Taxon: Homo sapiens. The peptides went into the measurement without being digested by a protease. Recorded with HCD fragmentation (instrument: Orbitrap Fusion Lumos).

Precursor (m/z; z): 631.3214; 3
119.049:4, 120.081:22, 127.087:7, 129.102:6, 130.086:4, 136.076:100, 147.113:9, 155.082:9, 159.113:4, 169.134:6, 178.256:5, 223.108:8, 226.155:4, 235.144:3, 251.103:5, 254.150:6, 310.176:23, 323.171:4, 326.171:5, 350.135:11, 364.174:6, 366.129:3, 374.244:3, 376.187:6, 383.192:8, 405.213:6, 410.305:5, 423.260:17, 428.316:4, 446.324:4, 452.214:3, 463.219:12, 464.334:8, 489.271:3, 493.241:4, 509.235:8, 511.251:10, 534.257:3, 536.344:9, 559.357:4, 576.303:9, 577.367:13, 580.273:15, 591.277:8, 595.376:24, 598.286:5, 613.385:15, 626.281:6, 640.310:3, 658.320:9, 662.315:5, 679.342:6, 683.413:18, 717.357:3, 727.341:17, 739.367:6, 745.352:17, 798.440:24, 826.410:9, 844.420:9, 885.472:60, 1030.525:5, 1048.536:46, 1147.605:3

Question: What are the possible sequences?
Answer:
- GPVEGAFSVYSDFLLYK - 99%

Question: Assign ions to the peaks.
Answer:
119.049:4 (n/a), 120.081:22 (imm F), 127.087:7 (a2), 129.102:6 (y1-H2O), 130.086:4 (y1-NH3), 136.076:100 (imm Y), 147.113:9 (y1), 155.082:9 (b2), 159.113:4 (n/a), 169.134:6 (n/a), 178.256:5 (n/a), 223.108:8 (int. YS-CO), 226.155:4 (a3), 235.144:3 (n/a), 251.103:5 (int. YS), 254.150:6 (b3), 310.176:23 (y2), 323.171:4 (n/a), 326.171:5 (int. PVE), 350.135:11 (int. SDF), 364.174:6 (n/a), 366.129:3 (int. YSD), 374.244:3 (int. FLL), 376.187:6 (int. DFL), 383.192:8 (b4), 405.213:6 (int. AFSV), 410.305:5 (n/a), 423.260:17 (y3), 428.316:4 (n/a), 446.324:4 (n/a), 452.214:3 (n/a), 463.219:12 (int. SDFL), 464.334:8 (n/a), 489.271:3 (int. DFLL), 493.241:4 (b6-H2O), 509.235:8 (n/a), 511.251:10 (b6), 534.257:3 (n/a), 536.344:9 (y4), 559.357:4 (n/a), 576.303:9 (n/a), 577.367:13 (n/a), 580.273:15 (n/a), 591.277:8 (n/a), 595.376:24 (n/a), 598.286:5 (n/a), 613.385:15 (n/a), 626.281:6 (n/a), 640.310:3 (b7-H2O), 658.320:9 (b7), 662.315:5 (n/a), 679.342:6 (n/a), 683.413:18 (y5), 717.357:3 (a8), 727.341:17 (b8-H2O), 739.367:6 (n/a), 745.352:17 (b8), 798.440:24 (y6), 826.410:9 (b9-H2O), 844.420:9 (b9), 885.472:60 (y7), 1030.525:5 (y8-H2O), 1048.536:46 (y8), 1147.605:3 (y9)

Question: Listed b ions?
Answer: b2, b3, b4, b6, b7, b8 and b9.

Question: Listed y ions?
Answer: y1, y2, y3, y4, y5, y6, y7, y8 and y9.